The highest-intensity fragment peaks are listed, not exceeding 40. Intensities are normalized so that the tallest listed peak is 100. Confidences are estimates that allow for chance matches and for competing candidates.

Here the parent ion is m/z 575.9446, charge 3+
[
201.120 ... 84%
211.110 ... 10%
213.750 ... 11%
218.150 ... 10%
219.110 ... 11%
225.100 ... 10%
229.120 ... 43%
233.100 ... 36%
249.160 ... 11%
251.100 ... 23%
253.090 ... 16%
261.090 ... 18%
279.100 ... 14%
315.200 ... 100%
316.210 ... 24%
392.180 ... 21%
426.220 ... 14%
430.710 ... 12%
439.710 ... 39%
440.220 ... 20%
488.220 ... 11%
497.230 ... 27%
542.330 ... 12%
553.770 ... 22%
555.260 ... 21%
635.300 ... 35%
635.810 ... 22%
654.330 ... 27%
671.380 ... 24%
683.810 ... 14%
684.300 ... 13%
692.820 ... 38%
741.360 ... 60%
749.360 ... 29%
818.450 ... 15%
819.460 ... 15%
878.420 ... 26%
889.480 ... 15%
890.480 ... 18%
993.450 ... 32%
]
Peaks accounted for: 201.120 (a2), 741.360 (y6), 229.120 (b2), 439.710 (y7(2+)), 692.820 (y11(2+)), 635.300 (y10(2+)), 993.450 (y8), 749.360 (y12(2+)), 497.230 (y8(2+)), 654.330 (y5), 878.420 (y7), 553.770 (y9(2+)), 555.260 (y4), 392.180 (LDY internal), 426.220 (y3), 683.810 (y11-H2O(2+)), 684.300 (y11-NH3(2+)), 430.710 (y7-H2O(2+)), 488.220 (y8-H2O(2+)), 211.110 (b2-H2O), 225.100 (HS internal)
Leading candidate: EVLDYIDHSVENHR - confident
Calculated mass: 1724.8118 Da | Matched intensity: 59% | Bonds covered: 10 of 13

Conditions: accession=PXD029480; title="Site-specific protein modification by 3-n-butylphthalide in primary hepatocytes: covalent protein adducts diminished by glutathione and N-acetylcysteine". The material is from Rattus norvegicus. Digestion: trypsin. Instrument for these spectra: Q Exactive HF-X.